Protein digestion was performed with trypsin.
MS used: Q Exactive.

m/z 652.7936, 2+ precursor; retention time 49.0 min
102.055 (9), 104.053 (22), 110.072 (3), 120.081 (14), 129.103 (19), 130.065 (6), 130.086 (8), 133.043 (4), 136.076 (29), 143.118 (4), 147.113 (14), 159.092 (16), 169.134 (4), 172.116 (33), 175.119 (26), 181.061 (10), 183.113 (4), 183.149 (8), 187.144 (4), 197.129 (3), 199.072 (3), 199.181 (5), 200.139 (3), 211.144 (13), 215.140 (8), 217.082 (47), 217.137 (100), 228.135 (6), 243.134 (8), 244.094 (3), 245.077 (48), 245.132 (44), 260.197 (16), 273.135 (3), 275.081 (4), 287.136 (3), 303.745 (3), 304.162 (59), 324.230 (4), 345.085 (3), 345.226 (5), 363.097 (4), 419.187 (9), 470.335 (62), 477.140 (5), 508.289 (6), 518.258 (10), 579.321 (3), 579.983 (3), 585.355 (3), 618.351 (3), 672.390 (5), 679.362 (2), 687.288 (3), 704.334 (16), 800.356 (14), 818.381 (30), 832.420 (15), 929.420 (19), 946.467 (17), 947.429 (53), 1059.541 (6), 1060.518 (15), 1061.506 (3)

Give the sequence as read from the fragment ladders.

The neutral mass is 1303.573 Da for the 2+ precursor at m/z 652.7936.

From a start of water plus a proton (19.018), the y ions read from the C-terminal end:
y1 175.119: +156.101 = R
y2 304.162: +129.043 = E
y3 419.187: +115.025 = D
y4 518.258: +99.071 = V
y5 704.334: +186.076 = W
y6 818.381: +114.047 = N
y7 947.429: +129.048 = E
Last y ion to MH+: 357.15 = an unresolved gap

Together the steps give (357.15 Da)ENWVDER, with each open stretch written as its mass.

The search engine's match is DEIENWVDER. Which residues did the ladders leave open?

357.15 = DEI (calculated 357.154)
Peptide mass: 1303.568 Da (calculated).

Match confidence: confident
Peak labels:
* 304.162 = y2+
* 947.429 = y7+
* 245.077 = b2+
* 217.082 = a2+
* 818.381 = y6+
* 175.119 = y1+
* 929.420 = y7-H2O+
* 159.092 = immonium W
* 704.334 = y5+
* 518.258 = y4+
* 419.187 = y3+
* 102.055 = immonium E
* 287.136 = y2-NH3+